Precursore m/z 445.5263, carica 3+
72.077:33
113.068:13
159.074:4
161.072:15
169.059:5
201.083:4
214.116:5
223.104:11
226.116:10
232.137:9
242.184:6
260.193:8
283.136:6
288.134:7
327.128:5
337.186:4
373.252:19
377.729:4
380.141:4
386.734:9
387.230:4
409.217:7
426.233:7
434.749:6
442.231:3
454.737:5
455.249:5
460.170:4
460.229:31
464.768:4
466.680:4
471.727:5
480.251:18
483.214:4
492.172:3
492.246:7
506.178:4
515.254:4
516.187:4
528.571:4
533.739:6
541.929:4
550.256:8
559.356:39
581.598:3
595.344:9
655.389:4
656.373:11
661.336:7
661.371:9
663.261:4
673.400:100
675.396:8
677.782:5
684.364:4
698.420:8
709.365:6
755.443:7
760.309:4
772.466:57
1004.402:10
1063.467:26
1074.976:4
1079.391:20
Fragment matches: {"232.137": "y2", "288.134": "y5++", "760.309": "b6"}
Plausible peptides:
  C(cam)DIHYAMPDGR - weak

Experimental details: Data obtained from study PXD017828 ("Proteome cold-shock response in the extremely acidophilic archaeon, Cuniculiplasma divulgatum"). The sample was sourced from Cuniculiplasma divulgatum. Experimental condition: strain: S5 (JCM 30642T); material: cells; medium: modified DSMZ medium 88. The proteins had been digested by trypsin.